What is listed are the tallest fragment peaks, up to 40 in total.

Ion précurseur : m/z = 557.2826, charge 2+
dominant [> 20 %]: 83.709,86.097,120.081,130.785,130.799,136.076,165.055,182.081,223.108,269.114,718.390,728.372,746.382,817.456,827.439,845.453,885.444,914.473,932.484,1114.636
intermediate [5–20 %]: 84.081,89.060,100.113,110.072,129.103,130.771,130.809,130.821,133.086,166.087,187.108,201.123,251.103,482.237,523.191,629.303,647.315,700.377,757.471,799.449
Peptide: EVDRFVVSY
ID confidence: 99%
Mods: none; Theoretical neutral mass: 1112.5502 Da; Precursor mass error: +0.4 ppm; Intensity explained: 65%; Bonds covered: 5 of 8; From protein: Tenascin-X (TNXB, P22105); Location: 866-874; Organism: Homo sapiens; Observed mass: 1112.551 Da; Residues the ladder does not order: E1-V2, D3-F5
Fragment assignments: y1 (182.081); y2 (269.114); y7 (885.444); b5 (647.315); b6 (746.382); b7 (845.453); b8 (932.484); y2-H2O (251.103); b4-H2O (482.237); b5-H2O (629.303); b6-H2O (728.372); b7-H2O (827.439); b8-H2O (914.473); a2 (201.123); a6 (718.390); a7 (817.456); int VS (187.108); immonium F (120.081); immonium Y (136.076)

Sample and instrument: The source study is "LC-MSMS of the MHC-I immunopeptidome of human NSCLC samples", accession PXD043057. The analysed material came from Homo sapiens. Sample conditions: material: lung tumor tissue; clinical group: non-small cell lung carcinoma; extract: MHC class I immunoprecipitation (W6/32), eluted peptides. The peptides went into the measurement without being digested by a protease. The measurements were made on orbitrap.